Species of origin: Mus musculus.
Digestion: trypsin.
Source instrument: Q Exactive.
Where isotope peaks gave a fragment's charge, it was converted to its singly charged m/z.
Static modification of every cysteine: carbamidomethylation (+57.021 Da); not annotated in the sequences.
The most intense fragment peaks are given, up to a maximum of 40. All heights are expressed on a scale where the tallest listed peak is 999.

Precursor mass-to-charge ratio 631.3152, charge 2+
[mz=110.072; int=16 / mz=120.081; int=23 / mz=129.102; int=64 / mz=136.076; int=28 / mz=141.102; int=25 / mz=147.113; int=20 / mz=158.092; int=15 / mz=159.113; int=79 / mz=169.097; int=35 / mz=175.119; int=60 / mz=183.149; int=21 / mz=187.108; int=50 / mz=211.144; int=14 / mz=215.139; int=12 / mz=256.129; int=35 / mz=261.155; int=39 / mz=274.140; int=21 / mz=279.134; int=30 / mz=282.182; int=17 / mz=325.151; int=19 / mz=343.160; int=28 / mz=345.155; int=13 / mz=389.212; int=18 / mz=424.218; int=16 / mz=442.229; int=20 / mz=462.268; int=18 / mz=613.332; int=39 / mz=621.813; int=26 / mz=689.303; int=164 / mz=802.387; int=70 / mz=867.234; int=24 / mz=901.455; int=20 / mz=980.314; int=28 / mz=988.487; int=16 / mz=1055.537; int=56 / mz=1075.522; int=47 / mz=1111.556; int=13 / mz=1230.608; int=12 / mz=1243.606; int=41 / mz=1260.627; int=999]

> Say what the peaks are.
[(175.12, "y1 +R"), (689.30, "y6"), (345.16, "y6^2"), (802.39, "y7 +L"), (901.46, "y8 +V"), (988.49, "y9 +S"), (1075.52, "y10 +S"), (187.11, "b2 +SV"), (274.14, "b3 +S"), (158.09, "y1-NH3"), (169.10, "b2-H2O"), (256.13, "b3-H2O"), (343.16, "b4-H2O"), (442.23, "b5-H2O"), (159.11, "a2")]

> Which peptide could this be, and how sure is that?
1. SVSSVLPGCAER | confident

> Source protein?
Ig alpha chain C region (P01878), residues 175 to 186; the same sequence is also encoded elsewhere (other genes: 5).

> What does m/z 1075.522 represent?
Ion: y10. m/z: 1075.522. Corresponds to the last 10 residues (SSVLPGCAER), charge 1+.

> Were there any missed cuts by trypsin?
Missed cleavages: none.

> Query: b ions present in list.
b2 and b3.